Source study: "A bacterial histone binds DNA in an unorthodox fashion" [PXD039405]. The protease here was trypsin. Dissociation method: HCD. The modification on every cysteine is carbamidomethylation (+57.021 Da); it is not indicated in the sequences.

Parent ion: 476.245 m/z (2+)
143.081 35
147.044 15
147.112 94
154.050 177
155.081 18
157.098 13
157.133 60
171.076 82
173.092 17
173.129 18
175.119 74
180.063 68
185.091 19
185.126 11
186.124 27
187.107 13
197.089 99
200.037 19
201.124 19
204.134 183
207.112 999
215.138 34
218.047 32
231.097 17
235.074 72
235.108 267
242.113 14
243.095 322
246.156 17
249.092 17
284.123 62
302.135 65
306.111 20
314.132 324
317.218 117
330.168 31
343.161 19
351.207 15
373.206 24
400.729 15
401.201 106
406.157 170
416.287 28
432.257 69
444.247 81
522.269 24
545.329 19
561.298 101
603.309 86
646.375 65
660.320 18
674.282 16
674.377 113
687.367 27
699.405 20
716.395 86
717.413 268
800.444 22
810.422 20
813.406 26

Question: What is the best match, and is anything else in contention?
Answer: SM(ox)ATEVIGK - high, 99%

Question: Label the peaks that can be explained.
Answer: y7+ = 717.413; y2+ = 204.134; y3+ = 317.218; y1+ = 147.112; b2-CH4SO+ = 171.076; prec-CH4SO++ = 444.247; b2+ = 235.074; y6+ = 646.375; y4+ = 416.287; y2-H2O+ = 186.124; b3+ = 306.111; y7-H2O+ = 699.405; b4-CH4SO+ = 343.161; y5+ = 545.329; b3-CH4SO+ = 242.113; y2-NH3+ = 187.107